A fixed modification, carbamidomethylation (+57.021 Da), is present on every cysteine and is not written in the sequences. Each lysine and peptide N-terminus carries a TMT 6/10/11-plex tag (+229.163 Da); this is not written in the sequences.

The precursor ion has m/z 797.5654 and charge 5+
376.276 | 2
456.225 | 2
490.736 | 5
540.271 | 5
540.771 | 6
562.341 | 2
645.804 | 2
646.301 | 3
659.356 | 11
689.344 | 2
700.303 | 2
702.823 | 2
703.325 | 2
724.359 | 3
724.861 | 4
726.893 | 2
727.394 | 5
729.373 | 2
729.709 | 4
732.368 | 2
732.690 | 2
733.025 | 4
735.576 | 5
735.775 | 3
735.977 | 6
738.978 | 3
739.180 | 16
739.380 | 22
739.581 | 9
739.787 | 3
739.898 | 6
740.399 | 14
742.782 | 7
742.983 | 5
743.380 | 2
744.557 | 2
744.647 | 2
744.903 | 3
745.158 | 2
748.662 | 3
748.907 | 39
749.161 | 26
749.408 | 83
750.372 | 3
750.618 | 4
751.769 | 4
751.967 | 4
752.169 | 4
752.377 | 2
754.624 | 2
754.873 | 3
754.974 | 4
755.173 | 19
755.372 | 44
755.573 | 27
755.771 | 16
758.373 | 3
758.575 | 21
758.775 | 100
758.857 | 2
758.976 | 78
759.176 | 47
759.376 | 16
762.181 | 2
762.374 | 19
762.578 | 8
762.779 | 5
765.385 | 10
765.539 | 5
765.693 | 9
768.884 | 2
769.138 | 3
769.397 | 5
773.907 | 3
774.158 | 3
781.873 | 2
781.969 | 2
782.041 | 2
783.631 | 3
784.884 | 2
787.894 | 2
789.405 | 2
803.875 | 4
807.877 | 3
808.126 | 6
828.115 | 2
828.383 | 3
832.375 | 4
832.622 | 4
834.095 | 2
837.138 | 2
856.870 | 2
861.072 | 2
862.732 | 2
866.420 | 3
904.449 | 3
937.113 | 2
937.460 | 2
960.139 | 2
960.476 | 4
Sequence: NISDDHS(ph)VLNNNS(ph)KNS(ph)VAHYERNDEGK (prob. 55%)
Precursor neutral mass: 3982.791 Da
Fragment annotation:
m/z 376.276: y1
m/z 562.341: y3
m/z 724.359: y10(2+)
m/z 659.356: b4
m/z 456.225: b6(2+)
m/z 645.804: b9(2+)
m/z 702.823: b10(2+)
m/z 765.385: y11-NH3(2+)
m/z 490.736: b7-H3PO4(2+)
m/z 540.271: b8-H3PO4(2+)
m/z 540.771: b8-H3PO4(2+) iso1
m/z 703.325: b10(2+) iso1
m/z 724.861: y10(2+) iso1

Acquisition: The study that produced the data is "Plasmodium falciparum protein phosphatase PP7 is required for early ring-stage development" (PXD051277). The biological source of the sample is Plasmodium falciparum 3D7. Protein cleavage by trypsin. Acquisition details: instrument Orbitrap Eclipse, fragmentation CID.